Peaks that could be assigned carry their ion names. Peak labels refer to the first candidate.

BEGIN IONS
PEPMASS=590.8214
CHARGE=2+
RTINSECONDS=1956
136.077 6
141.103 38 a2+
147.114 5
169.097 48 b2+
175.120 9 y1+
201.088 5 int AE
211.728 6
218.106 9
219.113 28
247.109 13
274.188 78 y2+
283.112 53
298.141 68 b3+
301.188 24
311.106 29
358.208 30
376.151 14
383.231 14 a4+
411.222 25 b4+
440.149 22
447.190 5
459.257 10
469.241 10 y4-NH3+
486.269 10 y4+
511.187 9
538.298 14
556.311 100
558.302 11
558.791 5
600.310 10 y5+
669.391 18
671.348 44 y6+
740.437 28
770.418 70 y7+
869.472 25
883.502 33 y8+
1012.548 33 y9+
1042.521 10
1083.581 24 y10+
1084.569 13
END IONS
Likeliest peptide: PAEIVANPDVR
Confidence: 99%
Alternative assignments: none close
Monoisotopic mass: 1179.6248 Da; Error: +2.9 ppm; Intensity explained: 51%; Cleavages seen: 9 of 10; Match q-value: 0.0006; Measured neutral mass: 1179.628 Da

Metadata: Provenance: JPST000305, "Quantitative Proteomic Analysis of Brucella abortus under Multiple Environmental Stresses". In terms of species, the sample is from Brucella abortus. Experimental condition: strain: 104-M; material: cells. The protease used was trypsin. Recorded on Q Exactive.